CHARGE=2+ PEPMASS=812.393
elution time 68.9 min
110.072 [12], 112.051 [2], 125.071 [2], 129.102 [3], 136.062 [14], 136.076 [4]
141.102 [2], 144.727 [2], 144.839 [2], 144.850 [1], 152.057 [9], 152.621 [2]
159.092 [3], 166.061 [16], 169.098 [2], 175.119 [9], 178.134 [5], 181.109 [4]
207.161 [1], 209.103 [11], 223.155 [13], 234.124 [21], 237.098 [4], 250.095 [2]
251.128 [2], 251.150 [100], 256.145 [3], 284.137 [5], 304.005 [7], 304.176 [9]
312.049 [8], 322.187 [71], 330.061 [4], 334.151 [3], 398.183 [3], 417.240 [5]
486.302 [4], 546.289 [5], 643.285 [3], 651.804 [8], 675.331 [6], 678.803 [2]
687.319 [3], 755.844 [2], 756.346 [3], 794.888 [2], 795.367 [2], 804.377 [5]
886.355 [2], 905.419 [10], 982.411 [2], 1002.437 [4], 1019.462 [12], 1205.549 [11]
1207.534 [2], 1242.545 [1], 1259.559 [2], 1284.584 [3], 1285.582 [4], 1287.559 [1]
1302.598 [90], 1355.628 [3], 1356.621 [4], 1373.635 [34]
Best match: LHAPWNTEEEIER [0.99]
Modified residues: none; Formula: C71H106N20O24; Calculated monoisotopic mass: 1622.7689 Da; Bonds covered: 11 of 12; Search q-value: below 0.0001; Residues the ladder does not order: I11-E12
Fragment annotation: b_2 (251.150), y_10 (1302.598), b_3 (322.187), y_11 (1373.635), a_2 (223.155), y_8 (1019.462), Imm-H (110.072), internal HA (209.103), y_9 (1205.549), y_7 (905.419), y_1 (175.119), b_3-H2O (304.176), y_10++ (651.804), y_5 (675.331), y_3 (417.240), y_4 (546.289), internal PW (284.137), y_6 (804.377), y_10-NH3 (1285.582), internal HA-CO (181.109), y_8-NH3 (1002.437), y_11-NH3 (1356.621), internal PW-CO (256.145), y_11-H2O (1355.628), Imm-W (159.092), y_11++ (687.319), y_12++ isotope (756.346), internal PWN (398.183), y_10-H2O (1284.584), y_10-NH3++ (643.285), y_12++ (755.844), internal AP-CO (141.102), b_10 (1207.534), internal AP (169.098), y_11-NH3++ (678.803)

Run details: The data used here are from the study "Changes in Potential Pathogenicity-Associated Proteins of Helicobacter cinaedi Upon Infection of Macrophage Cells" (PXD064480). The sample derives from Helicobacter cinaedi CCUG 18818 = ATCC BAA-847. Sample conditions: strain: ATCC BAA-847. The enzyme used for digestion was trypsin. Run on Q Exactive HF.